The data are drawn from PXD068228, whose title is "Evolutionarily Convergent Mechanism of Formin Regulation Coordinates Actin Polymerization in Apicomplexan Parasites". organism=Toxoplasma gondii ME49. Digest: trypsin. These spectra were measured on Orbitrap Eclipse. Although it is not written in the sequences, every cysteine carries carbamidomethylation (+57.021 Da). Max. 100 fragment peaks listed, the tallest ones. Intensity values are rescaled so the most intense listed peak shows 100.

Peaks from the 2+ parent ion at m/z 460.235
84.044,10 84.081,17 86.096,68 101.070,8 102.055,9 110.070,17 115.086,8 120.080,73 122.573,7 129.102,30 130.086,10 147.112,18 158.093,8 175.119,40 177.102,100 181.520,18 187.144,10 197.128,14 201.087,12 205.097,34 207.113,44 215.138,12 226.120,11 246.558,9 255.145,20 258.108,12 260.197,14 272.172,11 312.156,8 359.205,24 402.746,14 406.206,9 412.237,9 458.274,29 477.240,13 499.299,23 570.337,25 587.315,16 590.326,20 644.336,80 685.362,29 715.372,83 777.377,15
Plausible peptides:
  GFAGEVSPR - 99%
Chemical formula: C40H62N12O13
Monoisotopic mass: 918.4559 Da
Bonds covered: 7 of 8
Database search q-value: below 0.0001
Species: Toxoplasma gondii
Fragment ions: {"y1": 175.12, "y2": 272.17, "y3": 359.21, "y4": 458.27, "y5": 587.32, "y6": 644.34, "y7": 715.37, "b2": 205.10, "y1-NH3": 158.09, "y2-NH3": 255.15, "a2": 177.10, "AGE internal": 258.11, "immonium E-H2O": 84.04, "immonium E": 102.06, "immonium F": 120.08}